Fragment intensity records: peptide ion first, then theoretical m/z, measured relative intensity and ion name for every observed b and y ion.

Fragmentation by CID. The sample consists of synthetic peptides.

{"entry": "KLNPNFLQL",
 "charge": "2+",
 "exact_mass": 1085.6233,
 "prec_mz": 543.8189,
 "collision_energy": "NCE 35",
 "Mz": [227.1446, 242.1863, 260.1605, 284.1661, 356.2292, 357.7003, 373.2445, 414.2423, 453.2820, 478.2716, 520.3130, 567.3250, 634.3559, 714.3933, 731.4086, 827.4774, 845.4516, 955.5359, 958.5356],
 "intensity": [5, 128, 80, 3, 201, 48, 52, 194, 4, 999, 43, 27, 3, 181, 180, 244, 28, 118, 2],
 "annotation": ["b4++", "b2", "y2", "b5++", "b3", "b6++", "y3", "b7++", "b4", "b8++", "y4", "b5", "y5", "b6", "y6", "b7", "y7", "b8", "y8"]}

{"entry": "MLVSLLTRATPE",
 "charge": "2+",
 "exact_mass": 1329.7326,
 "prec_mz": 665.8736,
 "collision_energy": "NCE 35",
 "Mz": [245.1132, 245.1318, 344.2002, 346.1609, 394.2191, 417.1980, 431.2323, 457.7782, 493.2968, 494.2771, 543.8113, 543.8206, 544.3163, 573.2991, 592.3470, 657.4004, 674.3468, 758.4481, 787.4308, 900.5149, 914.5492, 985.5863, 987.5469, 1086.6154, 1086.6340, 1183.6868],
 "intensity": [418, 418, 4, 39, 2, 10, 4, 10, 10, 3, 74, 74, 74, 21, 59, 84, 21, 12, 31, 4, 34, 77, 11, 999, 999, 10],
 "annotation": ["y2", "b2", "b3", "y3", "y7++", "y4", "b4", "b8++", "b9++", "y9++", "y10++", "b10++", "b5", "y5", "b11++", "b6", "y6", "b7", "y7", "y8", "b8", "b9", "y9", "y10", "b10", "b11"]}

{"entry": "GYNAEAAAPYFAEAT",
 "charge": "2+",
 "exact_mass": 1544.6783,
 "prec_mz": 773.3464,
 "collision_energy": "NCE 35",
 "Mz": [221.0921, 320.1452, 335.1350, 391.1823, 406.1721, 535.2147, 538.2507, 606.2518, 677.2889, 701.3141, 748.3260, 798.3668, 845.3788, 869.4039, 940.4411, 1008.4421, 1011.4782, 1140.5208, 1155.5105, 1211.5579, 1226.5476, 1325.6008, 1355.5902, 1426.6273],
 "intensity": [3, 8, 7, 11, 23, 93, 104, 132, 582, 36, 884, 999, 19, 677, 128, 52, 156, 29, 40, 14, 17, 13, 45, 9],
 "annotation": ["b2", "y3", "b3", "y4", "b4", "b5", "y5", "b6", "b7", "y6", "b8", "y7", "b9", "y8", "y9", "b10", "y10", "y11", "b11", "y12", "b12", "y13", "b13", "b14"]}

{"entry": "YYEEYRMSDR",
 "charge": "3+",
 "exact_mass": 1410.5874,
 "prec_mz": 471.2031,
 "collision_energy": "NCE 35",
 "Mz": [145.5766, 175.1190, 189.0926, 290.1459, 327.1339, 332.6634, 377.1779, 414.1951, 456.1765, 478.7164, 508.2184, 518.2156, 543.2377, 585.2191, 619.2451, 624.7693, 664.3195, 748.2825, 904.3835],
 "intensity": [1, 39, 1, 2, 93, 12, 11, 136, 49, 65, 12, 8, 999, 25, 32, 298, 6, 1, 1],
 "annotation": ["y2++", "y1", "y3++", "y2", "b2", "y5++", "y3", "y6++", "b3", "y7++", "y4", "b7++", "y8++", "b4", "b9++", "y9++", "y5", "b5", "b6"]}